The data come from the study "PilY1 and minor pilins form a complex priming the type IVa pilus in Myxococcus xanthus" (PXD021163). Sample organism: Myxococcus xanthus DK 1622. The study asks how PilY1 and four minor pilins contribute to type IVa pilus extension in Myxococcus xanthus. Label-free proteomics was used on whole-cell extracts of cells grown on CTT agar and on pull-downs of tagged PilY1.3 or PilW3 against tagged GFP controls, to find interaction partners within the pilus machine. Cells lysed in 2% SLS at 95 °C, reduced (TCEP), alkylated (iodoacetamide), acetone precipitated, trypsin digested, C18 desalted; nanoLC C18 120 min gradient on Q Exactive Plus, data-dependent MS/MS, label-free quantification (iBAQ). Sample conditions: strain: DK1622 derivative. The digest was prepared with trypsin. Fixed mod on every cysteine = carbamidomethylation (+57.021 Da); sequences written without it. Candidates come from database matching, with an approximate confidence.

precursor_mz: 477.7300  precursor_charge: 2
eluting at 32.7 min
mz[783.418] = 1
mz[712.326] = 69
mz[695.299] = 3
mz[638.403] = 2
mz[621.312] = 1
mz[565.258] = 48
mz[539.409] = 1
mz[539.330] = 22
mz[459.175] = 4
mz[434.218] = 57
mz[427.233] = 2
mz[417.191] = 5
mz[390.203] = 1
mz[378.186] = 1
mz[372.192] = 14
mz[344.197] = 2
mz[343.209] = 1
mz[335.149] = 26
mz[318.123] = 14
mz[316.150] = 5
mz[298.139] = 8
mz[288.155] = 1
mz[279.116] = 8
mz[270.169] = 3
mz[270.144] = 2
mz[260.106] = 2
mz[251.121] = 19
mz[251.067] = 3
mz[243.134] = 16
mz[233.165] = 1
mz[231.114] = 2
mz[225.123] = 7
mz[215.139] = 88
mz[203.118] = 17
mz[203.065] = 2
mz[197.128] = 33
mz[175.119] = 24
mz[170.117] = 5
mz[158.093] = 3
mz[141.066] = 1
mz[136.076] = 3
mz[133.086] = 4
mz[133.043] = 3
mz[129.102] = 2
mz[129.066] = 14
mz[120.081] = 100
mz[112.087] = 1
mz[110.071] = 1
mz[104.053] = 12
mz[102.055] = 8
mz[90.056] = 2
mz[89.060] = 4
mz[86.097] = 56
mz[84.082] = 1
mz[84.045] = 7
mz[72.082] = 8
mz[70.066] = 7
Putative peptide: EIFMVCR 99%
Chemical formula: C41H67N11O11S2; Calculated monoisotopic mass: 953.4463 Da; Error: -0.9 ppm; Share of listed intensity explained: 79%; Backbone bonds with an ion: 5 of 6; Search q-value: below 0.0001; Organism: Myxococcus xanthus; Order not fixed by the main ion series: E1-I2
Peak labels: 72.082 immonium V, 84.045 immonium E-H2O, 86.097 immonium L/I, 102.055 a1, 104.053 immonium M, 112.087 immonium R-NH3, 120.081 immonium F, 133.043 immonium C(cam), 158.093 y1-NH3, 175.119 y1, 215.139 a2, 225.123 b2-H2O, 231.114 MV internal, 243.134 b2, 251.121 FM-CO internal, 260.106 VC internal, 279.116 FM internal, 318.123 y2-NH3, 335.149 y2, 372.192 b3-H2O, 378.186 FMV internal, 390.203 b3, 417.191 y3-NH3, 434.218 y3, 565.258 y4, 695.299 y5-NH3, 712.326 y5